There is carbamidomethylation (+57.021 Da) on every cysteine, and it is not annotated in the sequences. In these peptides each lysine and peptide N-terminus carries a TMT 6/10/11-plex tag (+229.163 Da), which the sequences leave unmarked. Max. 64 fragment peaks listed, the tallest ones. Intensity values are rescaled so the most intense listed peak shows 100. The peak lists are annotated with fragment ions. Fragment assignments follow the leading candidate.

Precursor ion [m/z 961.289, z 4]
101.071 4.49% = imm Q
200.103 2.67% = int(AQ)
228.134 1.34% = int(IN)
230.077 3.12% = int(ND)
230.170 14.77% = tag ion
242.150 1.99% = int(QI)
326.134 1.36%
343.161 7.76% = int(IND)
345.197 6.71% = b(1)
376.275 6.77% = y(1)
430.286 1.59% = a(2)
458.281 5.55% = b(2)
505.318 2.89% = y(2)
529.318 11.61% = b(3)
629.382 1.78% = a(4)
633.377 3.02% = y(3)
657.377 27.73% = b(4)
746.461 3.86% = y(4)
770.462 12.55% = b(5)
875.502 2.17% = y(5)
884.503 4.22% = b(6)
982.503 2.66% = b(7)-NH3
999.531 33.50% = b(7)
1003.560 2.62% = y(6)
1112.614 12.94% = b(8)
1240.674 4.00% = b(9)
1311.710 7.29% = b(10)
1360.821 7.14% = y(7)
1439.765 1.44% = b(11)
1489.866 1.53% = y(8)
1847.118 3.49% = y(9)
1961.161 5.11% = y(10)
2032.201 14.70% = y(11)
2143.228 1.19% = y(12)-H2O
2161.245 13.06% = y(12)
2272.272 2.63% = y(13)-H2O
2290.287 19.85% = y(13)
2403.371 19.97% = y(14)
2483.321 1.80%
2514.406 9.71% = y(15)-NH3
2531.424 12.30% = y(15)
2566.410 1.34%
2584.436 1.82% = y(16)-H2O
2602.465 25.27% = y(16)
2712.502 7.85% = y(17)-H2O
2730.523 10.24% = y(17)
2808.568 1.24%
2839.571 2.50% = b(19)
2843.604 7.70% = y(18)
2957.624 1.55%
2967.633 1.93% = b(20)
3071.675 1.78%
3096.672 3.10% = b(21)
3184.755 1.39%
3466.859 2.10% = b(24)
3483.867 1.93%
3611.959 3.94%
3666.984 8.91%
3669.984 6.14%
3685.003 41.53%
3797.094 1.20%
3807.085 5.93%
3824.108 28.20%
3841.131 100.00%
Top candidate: DLAQINDLQAQLEEANKEKQELQEK (secure)
PTMs: only the fixed ones | Monoisotopic mass: 3841.1244 Da | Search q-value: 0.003 | Precursor neutral mass: 3841.127 Da

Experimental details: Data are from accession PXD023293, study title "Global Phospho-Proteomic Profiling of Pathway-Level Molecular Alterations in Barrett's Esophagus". Sampled organism(s): Homo sapiens. Sample conditions: material: esophageal biopsy; multiplexed: Barrett's esophagus, paired adjacent normal and non-Barrett's control biopsies. Digestion enzyme: trypsin. Instrument used: Q Exactive HF-X. Charge deconvolution was applied to those fragments whose charge was readable.